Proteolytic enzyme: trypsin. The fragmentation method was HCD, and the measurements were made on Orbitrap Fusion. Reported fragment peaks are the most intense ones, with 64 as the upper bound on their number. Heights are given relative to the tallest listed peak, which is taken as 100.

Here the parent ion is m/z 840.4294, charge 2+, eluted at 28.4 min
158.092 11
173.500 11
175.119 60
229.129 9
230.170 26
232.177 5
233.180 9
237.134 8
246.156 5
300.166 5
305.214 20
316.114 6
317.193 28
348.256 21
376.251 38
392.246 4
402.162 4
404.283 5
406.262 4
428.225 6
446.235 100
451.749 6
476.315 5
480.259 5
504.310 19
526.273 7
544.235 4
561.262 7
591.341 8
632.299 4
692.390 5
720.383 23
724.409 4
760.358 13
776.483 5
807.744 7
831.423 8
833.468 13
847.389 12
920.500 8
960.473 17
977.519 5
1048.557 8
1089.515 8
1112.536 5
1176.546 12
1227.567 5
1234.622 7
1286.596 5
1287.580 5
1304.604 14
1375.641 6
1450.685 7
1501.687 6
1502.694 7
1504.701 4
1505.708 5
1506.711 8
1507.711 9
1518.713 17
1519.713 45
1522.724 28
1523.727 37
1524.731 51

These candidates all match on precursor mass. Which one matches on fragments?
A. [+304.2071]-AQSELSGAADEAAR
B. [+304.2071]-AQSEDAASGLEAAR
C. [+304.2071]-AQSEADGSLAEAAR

The answer is A, [+304.2071]-AQSELSGAADEAAR. Ion types: b and y; matched: 21 for A, 13 for B and 13 for C.

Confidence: confident, 99%
Ion assignments: 175.119 = y1, 246.156 = y2, 317.193 = y3, 446.235 = y4, 561.262 = y5, 632.299 = y6, 760.358 = y8, 847.389 = y9, 960.473 = y10, 1089.515 = y11, 1176.546 = y12, 1304.604 = y13, 376.251 = b1, 504.310 = b2, 591.341 = b3, 720.383 = b4, 833.468 = b5, 920.500 = b6, 977.519 = b7, 1048.557 = b8, 1234.622 = b10, 158.092 = y1-NH3, 229.129 = y2-NH3, 300.166 = y3-NH3, 428.225 = y4-H2O, 544.235 = y5-NH3, 1286.596 = y13-H2O, 1287.580 = y13-NH3, 348.256 = a1, 476.315 = a2, 692.390 = a4, 831.423 = precursor-H2O++, 316.114 = ADE internal, 305.214 = whole tag